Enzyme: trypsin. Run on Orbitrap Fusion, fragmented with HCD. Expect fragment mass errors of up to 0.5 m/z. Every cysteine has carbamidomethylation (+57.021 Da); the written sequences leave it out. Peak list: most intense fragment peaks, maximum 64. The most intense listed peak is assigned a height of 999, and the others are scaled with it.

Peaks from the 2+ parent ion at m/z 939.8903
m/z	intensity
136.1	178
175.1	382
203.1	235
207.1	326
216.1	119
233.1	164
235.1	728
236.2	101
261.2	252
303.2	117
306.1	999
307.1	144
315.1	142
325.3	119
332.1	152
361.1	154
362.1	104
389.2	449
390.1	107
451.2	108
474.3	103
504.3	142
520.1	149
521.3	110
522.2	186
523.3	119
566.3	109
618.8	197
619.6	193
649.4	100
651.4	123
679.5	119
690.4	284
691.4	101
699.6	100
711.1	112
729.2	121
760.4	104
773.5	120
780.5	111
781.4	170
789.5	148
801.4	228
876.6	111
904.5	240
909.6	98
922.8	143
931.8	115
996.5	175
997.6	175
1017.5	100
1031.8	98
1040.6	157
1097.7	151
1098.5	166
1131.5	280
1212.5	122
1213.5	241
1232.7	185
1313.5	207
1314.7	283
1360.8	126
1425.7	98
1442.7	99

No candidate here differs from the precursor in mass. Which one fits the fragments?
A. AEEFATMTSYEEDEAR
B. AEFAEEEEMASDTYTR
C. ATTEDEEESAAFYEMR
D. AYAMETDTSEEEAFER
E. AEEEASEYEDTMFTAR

Option D: AYAMETDTSEEEAFER. Count the b and y ions that match: 6 for A, 2 for B, 4 for C, 15 for D and 4 for E.

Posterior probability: 0.99
Explained peaks:
* 175.1 = y1 +R
* 451.2 = y3 +FE
* 522.2 = y4 +A
* 651.4 = y5 +E
* 780.5 = y6 +E
* 996.5 = y8 +SE
* 1212.5 = y10 +DT
* 1313.5 = y11 +T
* 1442.7 = y12 +E
* 904.5 = y15^2 +YAM
* 235.1 = b2 +AY
* 306.1 = b3 +A
* 566.3 = b5 +ME
* 207.1 = a2
* 136.1 = Y immonium